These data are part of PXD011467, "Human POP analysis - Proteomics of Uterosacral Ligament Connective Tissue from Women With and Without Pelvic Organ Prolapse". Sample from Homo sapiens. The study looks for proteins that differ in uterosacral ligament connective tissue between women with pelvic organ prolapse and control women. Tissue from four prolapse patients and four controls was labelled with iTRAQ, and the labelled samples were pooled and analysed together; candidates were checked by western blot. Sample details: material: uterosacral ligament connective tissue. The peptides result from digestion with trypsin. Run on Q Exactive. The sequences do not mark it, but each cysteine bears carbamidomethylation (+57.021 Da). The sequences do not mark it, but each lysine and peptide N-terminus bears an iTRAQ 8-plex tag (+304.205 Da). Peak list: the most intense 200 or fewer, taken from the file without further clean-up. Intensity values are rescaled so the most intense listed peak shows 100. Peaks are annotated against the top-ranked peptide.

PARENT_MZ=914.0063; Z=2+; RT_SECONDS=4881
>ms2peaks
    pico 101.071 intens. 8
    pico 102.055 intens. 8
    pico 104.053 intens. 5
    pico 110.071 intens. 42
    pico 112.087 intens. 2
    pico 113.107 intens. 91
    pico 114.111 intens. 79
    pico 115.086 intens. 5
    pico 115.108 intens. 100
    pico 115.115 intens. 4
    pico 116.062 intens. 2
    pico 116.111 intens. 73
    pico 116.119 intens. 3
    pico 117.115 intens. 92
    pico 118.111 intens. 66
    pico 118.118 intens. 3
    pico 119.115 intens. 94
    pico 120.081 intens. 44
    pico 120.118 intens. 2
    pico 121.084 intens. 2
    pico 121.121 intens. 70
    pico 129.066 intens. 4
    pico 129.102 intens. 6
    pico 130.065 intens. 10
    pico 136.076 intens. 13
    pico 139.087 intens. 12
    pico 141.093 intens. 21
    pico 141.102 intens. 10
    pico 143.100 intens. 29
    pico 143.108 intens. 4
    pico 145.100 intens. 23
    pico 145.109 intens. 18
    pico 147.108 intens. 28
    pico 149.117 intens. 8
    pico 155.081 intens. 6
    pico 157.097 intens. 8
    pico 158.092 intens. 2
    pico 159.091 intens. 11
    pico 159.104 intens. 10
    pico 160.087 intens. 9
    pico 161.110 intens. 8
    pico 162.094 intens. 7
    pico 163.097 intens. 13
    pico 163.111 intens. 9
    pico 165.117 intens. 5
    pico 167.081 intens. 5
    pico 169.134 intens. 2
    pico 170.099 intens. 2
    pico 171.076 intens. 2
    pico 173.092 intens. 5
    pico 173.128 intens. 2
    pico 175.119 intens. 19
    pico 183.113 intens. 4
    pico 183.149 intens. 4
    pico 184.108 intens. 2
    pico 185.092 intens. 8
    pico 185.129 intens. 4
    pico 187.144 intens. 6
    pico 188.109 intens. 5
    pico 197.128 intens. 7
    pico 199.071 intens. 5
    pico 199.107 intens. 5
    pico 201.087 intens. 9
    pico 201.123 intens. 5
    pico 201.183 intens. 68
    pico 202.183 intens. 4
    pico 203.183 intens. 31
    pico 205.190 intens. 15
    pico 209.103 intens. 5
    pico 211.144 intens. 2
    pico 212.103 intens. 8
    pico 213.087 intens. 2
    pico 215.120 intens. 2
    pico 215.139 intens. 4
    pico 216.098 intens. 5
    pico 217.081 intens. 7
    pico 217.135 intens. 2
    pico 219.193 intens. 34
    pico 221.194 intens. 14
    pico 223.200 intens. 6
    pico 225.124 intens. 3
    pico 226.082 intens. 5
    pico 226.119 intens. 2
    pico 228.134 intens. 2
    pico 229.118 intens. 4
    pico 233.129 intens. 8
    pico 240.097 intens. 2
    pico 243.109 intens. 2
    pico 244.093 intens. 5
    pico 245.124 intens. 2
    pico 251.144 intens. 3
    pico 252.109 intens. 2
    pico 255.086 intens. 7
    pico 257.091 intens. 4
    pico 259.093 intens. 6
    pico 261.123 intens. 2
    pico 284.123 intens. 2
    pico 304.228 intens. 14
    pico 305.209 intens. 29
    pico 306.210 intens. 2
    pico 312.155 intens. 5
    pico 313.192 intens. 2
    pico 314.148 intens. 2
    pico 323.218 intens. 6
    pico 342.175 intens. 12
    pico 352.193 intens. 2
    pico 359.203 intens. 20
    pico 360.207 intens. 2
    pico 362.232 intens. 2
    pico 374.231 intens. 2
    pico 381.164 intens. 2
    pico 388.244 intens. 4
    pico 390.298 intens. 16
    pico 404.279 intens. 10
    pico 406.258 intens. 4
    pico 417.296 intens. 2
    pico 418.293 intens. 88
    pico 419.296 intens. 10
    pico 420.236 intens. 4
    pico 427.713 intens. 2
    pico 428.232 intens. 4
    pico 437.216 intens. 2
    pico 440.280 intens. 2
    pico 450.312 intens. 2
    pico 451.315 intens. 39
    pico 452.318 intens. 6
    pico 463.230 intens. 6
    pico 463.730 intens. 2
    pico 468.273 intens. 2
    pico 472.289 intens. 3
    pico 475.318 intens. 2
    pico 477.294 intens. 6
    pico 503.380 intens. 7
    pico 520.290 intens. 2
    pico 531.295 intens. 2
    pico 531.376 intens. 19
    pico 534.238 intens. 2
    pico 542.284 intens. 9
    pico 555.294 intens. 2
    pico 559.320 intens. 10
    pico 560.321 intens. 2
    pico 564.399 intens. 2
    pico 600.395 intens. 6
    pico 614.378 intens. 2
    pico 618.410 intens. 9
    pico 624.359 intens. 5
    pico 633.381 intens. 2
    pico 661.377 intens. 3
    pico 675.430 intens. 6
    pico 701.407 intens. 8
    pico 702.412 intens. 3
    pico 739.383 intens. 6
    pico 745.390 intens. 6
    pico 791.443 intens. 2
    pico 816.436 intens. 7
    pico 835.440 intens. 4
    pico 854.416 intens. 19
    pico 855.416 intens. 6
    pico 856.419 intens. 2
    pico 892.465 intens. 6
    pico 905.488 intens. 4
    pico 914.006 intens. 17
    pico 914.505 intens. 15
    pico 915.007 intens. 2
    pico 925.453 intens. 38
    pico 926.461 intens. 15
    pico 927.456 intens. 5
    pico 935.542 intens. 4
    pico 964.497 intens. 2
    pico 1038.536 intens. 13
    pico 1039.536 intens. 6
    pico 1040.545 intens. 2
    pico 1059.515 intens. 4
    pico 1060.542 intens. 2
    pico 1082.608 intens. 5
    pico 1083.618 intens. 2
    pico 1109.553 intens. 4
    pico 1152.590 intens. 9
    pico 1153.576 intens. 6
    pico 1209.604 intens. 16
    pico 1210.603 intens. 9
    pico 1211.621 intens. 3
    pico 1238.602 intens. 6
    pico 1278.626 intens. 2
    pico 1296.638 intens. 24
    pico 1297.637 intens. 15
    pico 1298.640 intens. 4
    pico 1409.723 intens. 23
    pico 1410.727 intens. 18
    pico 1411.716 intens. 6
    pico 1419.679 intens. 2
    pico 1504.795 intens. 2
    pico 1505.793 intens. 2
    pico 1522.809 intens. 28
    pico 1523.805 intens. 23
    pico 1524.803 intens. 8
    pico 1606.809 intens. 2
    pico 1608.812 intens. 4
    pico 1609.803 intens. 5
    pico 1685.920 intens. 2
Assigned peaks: 175.119 is y1 +R | 359.203 is y3 +PS | 472.289 is y4 +L | 559.320 is y5 +S | 745.390 is y6 +W | 892.465 is y7 +F | 1152.590 is y9 +PY | 1209.604 is y10 +G | 1296.638 is y11 +S | 1409.723 is y12 +L | 418.293 is b1 +L | 531.376 is b2 +L | 618.410 is b3 +S | 675.430 is b4 +G | 935.542 is b6 +PY | 1082.608 is b7 +F | 158.092 is y1-NH3 | 245.124 is y2-NH3 | 342.175 is y3-NH3 | 542.284 is y5-NH3 | 1278.626 is y11-H2O | 600.395 is b3-H2O | 390.298 is a1 | 503.380 is a2 | 905.488 is precursor-NH3++ | 914.006 is precursor++ | 112.087 is immonium R-NH3 | 136.076 is immonium Y | 159.091 is immonium W | 113.107 is reporter ion | 114.111 is reporter ion | 115.108 is reporter ion | 115.115 is reporter ion | 116.111 is reporter ion | 116.119 is reporter ion | 117.115 is reporter ion | 118.111 is reporter ion | 118.118 is reporter ion | 119.115 is reporter ion | 120.118 is reporter ion | 121.121 is reporter ion | 360.207 is y3 13C | 419.296 is b1 13C | 560.321 is y5 13C | 914.505 is precursor++ 13C | 915.007 is precursor++ 13C2 | 1083.618 is b7 13C | 1210.603 is y10 13C | 1297.637 is y11 13C | 1298.640 is y11 13C2 | 1410.727 is y12 13C
Matches:
  LLSGPYFWSLPSR (confident)
Modifications: only the fixed ones | Calculated mass: 1826.0034 Da | Backbone bonds with an ion: 10 of 12 | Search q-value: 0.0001 | From protein: Basement membrane-specific heparan sulfate proteoglycan core protein (HSPG2, P98160) | Location: 984-996 | Taxon: Homo sapiens | Neutral mass: 1825.998 Da